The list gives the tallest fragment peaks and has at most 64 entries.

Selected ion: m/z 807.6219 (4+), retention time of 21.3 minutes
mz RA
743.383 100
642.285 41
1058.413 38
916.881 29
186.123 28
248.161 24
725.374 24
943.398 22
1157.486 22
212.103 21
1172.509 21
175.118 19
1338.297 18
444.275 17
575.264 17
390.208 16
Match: GKQQTESKGSFSIQYTYHVDAN(deam)DHDQSR
P(correct): 80%
Other candidates: -
Annotated peaks:
175.12 → y1
186.12 → b2
390.21 → y3
642.29 → y5
916.88 → y15-17^2
943.40 → y8
1058.41 → y9
1157.49 → y10

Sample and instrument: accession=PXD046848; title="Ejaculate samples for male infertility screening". Species of origin: Homo sapiens. Recorded for this sample: material: whole ejaculate; clinical group: healthy normozoospermic fertile. The protease here was trypsin. Acquisition instrument: Q Exactive HF.